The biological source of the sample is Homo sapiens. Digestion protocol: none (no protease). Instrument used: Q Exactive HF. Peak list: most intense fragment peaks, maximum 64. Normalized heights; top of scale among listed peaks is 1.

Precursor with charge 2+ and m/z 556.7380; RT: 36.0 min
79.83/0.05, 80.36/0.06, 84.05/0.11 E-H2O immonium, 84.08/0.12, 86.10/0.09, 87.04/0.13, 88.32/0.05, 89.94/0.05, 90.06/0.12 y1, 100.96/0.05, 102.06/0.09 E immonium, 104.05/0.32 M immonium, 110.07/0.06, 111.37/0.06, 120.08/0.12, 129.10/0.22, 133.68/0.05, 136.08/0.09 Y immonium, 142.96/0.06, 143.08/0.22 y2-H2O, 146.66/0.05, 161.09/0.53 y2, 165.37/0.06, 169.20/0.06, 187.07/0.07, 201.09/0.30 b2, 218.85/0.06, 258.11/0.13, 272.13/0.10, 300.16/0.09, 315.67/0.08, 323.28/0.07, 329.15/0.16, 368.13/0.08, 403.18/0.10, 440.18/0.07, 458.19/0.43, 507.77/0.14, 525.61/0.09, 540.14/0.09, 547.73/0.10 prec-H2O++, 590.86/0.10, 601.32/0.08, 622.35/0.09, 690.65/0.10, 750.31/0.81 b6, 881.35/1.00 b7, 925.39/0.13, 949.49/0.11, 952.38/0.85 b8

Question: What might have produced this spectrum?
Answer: AERYDDMAAA, very strong, 99%

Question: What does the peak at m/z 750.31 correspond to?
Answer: m/z 750.31 is labelled b6, which refers to the first 6 residues (AERYDD), charge 1+.

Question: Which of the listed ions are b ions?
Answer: b2, b6, b7 and b8.